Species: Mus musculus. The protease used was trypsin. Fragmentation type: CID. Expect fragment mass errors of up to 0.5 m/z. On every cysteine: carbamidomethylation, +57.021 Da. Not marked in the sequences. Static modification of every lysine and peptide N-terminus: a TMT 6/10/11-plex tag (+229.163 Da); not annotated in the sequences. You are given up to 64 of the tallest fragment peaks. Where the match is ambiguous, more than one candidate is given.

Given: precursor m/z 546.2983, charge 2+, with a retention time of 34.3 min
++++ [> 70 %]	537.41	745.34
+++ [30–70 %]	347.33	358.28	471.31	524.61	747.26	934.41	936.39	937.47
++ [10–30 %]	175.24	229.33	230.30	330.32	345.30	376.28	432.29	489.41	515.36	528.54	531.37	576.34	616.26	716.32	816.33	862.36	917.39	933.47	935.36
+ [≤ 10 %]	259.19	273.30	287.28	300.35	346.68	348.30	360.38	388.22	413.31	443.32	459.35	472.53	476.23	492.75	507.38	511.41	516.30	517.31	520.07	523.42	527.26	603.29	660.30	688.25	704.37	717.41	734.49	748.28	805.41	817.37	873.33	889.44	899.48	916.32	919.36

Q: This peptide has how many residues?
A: A total of 8 residues.

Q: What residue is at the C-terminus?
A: R (arginine).

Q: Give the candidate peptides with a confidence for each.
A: DSLAEATR
Est. probability: 98%

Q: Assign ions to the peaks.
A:
m/z 537.41: p-H2O²⁺
m/z 745.34: b5
m/z 347.33: y3
m/z 747.26: y7
m/z 816.33: b6
m/z 616.26: b4
m/z 345.30: b1
m/z 917.39: b7
m/z 432.29: b2
m/z 175.24: y1
m/z 660.30: y6
m/z 899.48: b7-H2O
m/z 527.26: b3-H2O
m/z 748.28: y7 13C
m/z 889.44: a7
m/z 817.37: b6 13C
m/z 476.23: y4

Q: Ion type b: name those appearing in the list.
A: b1, b2, b4, b5, b6 and b7.

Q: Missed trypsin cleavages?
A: Missed cleavages: none.

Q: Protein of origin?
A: Rho family-interacting cell polarization regulator 1 (Ripor1, Q68FE6), residues 175 to 182.

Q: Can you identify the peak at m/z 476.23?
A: m/z 476.23 is labelled y4, which refers to the last 4 residues (EATR), charge 1+.